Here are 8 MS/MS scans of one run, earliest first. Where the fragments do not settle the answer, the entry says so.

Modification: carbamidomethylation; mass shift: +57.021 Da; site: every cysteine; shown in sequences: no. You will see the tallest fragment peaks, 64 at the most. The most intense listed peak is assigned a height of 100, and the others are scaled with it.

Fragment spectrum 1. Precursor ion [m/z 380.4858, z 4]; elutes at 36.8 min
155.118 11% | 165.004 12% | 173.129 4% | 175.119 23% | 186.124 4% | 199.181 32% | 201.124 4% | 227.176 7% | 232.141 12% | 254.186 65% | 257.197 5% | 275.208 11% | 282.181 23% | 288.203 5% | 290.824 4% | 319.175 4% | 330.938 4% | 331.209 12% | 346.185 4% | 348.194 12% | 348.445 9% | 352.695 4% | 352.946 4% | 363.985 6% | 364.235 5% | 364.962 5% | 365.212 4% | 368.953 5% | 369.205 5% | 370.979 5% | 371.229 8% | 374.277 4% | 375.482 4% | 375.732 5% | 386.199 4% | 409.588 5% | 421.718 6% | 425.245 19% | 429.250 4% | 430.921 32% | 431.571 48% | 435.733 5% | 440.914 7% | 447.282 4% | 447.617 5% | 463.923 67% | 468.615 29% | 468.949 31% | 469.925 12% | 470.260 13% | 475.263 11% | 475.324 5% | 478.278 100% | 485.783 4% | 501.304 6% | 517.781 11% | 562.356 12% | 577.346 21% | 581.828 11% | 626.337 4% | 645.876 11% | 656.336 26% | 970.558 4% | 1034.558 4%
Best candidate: IIKKPM[Oxidation]DLSTVKK via the M+2 peak
How sure: very strong
Labelled peaks:
430.92 → y_11+++
199.18 → a_2+
468.95 → y_12+++ isotope
468.62 → y_12+++
562.36 → y_5+
581.83 → y_10++
275.21 → y_2+
517.78 → y_9++
645.88 → y_11++
227.18 → b_2+
363.99 → prec-CH4SO++++
364.24 → prec-CH4SO++++ isotope
375.73 → prec-H2O++++ isotope
257.20 → y_2-H2O+
475.32 → y_4+
375.48 → prec-H2O++++
1034.56 → y_9+
374.28 → y_3+
485.78 → y_9-CH4SO++
970.56 → y_9-CH4SO+

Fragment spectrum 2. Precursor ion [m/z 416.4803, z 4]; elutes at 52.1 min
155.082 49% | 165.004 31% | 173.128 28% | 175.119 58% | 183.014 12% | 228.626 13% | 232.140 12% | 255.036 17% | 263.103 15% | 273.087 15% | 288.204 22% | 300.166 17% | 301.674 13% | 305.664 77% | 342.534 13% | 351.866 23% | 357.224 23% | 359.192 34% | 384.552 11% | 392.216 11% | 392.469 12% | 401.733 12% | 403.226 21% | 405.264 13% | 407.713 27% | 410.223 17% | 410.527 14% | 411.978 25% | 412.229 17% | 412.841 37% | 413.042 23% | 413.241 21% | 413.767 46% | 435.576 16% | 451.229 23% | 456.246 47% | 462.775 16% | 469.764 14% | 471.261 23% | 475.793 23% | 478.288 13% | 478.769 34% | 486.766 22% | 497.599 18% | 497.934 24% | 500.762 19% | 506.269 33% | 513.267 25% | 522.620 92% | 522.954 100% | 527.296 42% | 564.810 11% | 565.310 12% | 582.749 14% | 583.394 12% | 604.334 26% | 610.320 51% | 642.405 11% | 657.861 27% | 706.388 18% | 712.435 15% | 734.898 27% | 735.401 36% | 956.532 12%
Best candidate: PPGPPRPPKEPGPPDK
How sure: very strong
Labelled peaks:
522.95 → y_15+++ isotope
522.62 → y_15+++
305.66 → y_6++
610.32 → y_6+
155.08 → int PG
456.25 → y_4+
527.30 → b_10++
735.40 → y_14++ isotope
359.19 → y_3+
506.27 → b_15+++
657.86 → y_12++
734.90 → y_14++
604.33 → b_12++
513.27 → y_5+
411.98 → prec-H2O++++
351.87 → b_10+++
471.26 → y_13+++
403.23 → b_12+++
706.39 → y_13++
412.23 → prec-H2O++++ isotope
462.78 → b_9++
435.58 → b_13+++
228.63 → y_4++
301.67 → b_6++
392.47 → y_15++++ isotope
392.22 → y_15++++

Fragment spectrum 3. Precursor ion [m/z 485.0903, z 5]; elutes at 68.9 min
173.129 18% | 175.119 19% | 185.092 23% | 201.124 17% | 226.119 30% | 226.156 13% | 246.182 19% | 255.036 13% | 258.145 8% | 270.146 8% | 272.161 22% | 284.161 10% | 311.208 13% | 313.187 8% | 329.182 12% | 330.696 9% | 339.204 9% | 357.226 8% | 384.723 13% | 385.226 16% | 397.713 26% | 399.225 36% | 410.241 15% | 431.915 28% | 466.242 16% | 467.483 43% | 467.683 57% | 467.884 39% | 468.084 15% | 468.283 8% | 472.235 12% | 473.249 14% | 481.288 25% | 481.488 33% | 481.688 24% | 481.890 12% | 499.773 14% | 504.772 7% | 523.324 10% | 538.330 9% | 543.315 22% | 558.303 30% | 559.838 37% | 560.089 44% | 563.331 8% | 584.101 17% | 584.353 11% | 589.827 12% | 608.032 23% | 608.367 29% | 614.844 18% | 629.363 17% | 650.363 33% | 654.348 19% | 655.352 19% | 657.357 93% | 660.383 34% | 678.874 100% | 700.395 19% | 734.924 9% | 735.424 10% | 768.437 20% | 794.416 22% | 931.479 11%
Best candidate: not identified

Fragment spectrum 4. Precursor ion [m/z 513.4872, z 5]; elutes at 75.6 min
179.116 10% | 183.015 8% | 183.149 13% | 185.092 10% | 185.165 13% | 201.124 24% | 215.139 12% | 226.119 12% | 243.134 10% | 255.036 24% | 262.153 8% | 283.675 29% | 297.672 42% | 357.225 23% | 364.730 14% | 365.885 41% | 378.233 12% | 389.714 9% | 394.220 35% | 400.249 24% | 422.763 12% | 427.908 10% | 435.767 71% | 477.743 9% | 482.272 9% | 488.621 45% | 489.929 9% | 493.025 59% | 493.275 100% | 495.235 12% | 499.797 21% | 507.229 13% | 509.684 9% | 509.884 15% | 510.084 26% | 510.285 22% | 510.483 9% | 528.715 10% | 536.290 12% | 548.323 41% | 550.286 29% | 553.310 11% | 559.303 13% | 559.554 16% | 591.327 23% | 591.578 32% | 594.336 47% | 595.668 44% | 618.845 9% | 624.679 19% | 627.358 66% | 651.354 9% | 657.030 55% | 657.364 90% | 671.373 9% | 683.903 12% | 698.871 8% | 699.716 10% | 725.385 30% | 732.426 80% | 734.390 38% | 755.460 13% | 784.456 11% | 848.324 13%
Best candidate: TVKHGAPSPSHPISAPQAAAAAALRR via the M+1 peak
How sure: very strong
Labelled peaks:
657.36 → y_20+++ isotope
732.43 → y_15++
435.77 → y_9++
627.36 → y_13++
657.03 → y_20+++
594.34 → b_6+
488.62 → y_15+++
595.67 → y_18+++
297.67 → b_6++
548.32 → y_11++
365.89 → y_11+++
734.39 → b_15++
394.22 → int KHGA
725.39 → b_15-H2O++
550.29 → b_11++
510.08 → prec-NH3^5 isotope
201.12 → b_2+
400.25 → y_8++
510.29 → prec-NH3^5 2nd isotope
499.80 → y_10++
624.68 → y_19+++
509.88 → prec-NH3^5
364.73 → y_7++
683.90 → y_14++
226.12 → int PQ
185.09 → int PS
699.72 → y_22+++
389.71 → b_8++
509.68 → prec-H2O^5
618.85 → y_13-NH3++
510.48 → prec-NH3^5 3rd isotope
489.93 → b_15+++
698.87 → b_14++
262.15 → b_5++

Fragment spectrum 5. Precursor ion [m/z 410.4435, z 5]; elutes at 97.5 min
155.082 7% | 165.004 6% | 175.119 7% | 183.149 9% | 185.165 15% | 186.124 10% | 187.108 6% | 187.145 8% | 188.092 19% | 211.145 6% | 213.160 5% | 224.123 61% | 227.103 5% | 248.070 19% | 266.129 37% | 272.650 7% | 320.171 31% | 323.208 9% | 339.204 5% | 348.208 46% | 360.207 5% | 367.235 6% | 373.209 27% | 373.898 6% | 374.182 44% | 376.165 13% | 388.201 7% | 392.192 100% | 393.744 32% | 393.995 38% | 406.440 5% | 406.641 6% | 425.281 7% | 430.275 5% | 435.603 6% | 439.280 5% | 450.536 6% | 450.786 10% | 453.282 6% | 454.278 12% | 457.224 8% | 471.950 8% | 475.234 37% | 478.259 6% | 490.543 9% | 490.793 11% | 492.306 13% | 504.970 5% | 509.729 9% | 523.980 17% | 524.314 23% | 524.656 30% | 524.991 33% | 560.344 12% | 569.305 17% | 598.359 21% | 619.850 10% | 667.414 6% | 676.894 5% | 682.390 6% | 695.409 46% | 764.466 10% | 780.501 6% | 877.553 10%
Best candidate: SCKVPGLGKPLTLPPKPEK via the M+2 peak
How sure: very strong
Labelled peaks:
348.21 → y_6++
695.41 → y_6+
475.23 → b_4+
524.99 → y_15+++ isotope
524.66 → y_15+++
373.21 → y_3+
598.36 → y_5+
248.07 → b_2+
492.31 → y_14+++
376.17 → b_3+
560.34 → y_10++
619.85 → b_12++
323.21 → int PPK
457.22 → b_4-H2O+
388.20 → int CKV
367.24 → int VPGL
406.64 → prec-NH3^5
187.11 → y_3++
373.90 → y_10+++
435.60 → y_12+++
453.28 → int PGLGK
339.20 → y_6-H2O++
406.44 → prec-H2O^5

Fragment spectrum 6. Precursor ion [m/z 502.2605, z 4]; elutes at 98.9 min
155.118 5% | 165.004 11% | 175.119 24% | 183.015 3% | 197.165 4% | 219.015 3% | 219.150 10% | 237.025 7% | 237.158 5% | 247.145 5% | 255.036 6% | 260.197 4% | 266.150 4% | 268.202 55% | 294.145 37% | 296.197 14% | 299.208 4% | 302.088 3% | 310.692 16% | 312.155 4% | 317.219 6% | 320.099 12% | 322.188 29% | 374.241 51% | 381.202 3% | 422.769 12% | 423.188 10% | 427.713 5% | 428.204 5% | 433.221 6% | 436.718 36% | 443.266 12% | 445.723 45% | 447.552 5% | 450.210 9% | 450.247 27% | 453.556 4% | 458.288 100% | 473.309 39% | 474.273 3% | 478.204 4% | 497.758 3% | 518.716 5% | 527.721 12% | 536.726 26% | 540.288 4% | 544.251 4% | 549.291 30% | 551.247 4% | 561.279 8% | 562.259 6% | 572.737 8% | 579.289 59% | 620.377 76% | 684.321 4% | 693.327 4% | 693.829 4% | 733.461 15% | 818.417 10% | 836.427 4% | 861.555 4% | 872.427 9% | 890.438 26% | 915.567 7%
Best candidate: unidentified

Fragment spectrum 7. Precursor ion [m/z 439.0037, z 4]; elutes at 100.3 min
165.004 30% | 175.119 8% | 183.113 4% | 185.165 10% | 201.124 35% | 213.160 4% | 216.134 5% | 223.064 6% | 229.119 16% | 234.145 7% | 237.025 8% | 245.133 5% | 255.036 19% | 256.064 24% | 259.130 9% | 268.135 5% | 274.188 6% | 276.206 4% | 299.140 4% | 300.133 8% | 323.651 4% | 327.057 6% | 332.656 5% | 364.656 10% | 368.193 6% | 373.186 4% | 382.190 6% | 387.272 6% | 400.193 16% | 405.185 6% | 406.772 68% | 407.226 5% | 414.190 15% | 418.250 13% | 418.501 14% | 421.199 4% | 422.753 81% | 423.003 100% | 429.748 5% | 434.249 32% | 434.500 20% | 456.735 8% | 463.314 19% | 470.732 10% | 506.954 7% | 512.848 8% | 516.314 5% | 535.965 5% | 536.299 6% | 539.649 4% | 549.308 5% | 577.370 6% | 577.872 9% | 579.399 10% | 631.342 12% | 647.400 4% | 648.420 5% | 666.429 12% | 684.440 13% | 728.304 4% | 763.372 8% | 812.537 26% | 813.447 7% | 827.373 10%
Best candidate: HKM[Oxidation]GEEVIPLRVLSK via the M+1 peak
How sure: strong
Labelled peaks:
423.00 → prec-CH4SO++++ isotope
422.75 → prec-CH4SO++++
406.77 → y_7++
434.25 → prec-H2O++++
812.54 → y_7+
434.50 → prec-NH3++++
463.31 → y_8++
414.19 → b_7++
666.43 → int PLRVLS
579.40 → int PLRVL
827.37 → b_7+
364.66 → b_6++
470.73 → b_8++
577.87 → y_10++ isotope
763.37 → b_7-CH4SO+
300.13 → b_5++
512.85 → y_9++
234.15 → y_2+
506.95 → b_13+++
536.30 → b_14+++ isotope
405.19 → b_7-H2O++
577.37 → y_10++
535.97 → b_14+++
216.13 → y_2-H2O+
728.30 → b_6+

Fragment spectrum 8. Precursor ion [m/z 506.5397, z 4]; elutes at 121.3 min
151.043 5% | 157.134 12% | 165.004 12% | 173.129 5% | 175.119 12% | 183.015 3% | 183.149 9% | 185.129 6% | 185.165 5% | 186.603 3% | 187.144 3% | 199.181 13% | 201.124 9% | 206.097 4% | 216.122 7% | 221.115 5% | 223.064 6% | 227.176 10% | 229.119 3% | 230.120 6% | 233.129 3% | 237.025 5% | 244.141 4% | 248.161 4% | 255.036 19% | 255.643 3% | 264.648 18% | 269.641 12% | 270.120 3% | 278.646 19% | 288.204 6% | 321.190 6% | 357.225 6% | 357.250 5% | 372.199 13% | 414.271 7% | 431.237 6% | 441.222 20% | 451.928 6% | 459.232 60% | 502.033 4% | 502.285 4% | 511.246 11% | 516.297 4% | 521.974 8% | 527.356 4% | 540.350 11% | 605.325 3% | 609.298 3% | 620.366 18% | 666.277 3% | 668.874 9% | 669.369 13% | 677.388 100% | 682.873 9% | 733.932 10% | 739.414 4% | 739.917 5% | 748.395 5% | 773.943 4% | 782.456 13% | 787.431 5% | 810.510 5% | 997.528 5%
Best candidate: RSQSPINCIRPSVLGPLK via the M+1 peak
How sure: very strong
Labelled peaks:
677.39 → y_12++
459.23 → b_4+
441.22 → b_4-H2O+
278.65 → b_5++
620.37 → y_11++
782.46 → y_14++
372.20 → b_3+
669.37 → b_6+
269.64 → b_5-H2O++
540.35 → y_10++
733.93 → y_13++
668.87 → y_12-NH3++
521.97 → y_14+++
414.27 → y_4+
230.12 → b_4++
431.24 → a_4+
451.93 → y_12+++
357.25 → y_3+
221.12 → b_4-H2O++
748.40 → b_13++
810.51 → y_8+
502.03 → prec-NH3++++
502.29 → prec-NH3++++ isotope
244.14 → b_2+
773.94 → y_14-NH3++
527.36 → y_5+
186.60 → b_3++

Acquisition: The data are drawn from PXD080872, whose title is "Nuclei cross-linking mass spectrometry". This sample is of Homo sapiens origin. Structural interactome profiling of the nuclear pore complex by cross-linking mass spectrometry on intact nuclei isolated from HEK293 cells. Nuclei were cross-linked with an enrichable cross-linker, and the cross-linked peptides were enriched and fractionated before LC-MS. Sample conditions: run type: fraction series; strain: HEK293; material: isolated nuclei; treatment: cross-linked with Azide-A-DSBSO; dose: 4 mM; extract: DBCO-enriched cross-linked peptides. Cleavage enzyme: trypsin. Spectra were recorded on Orbitrap Exploris 480 using HCD fragmentation.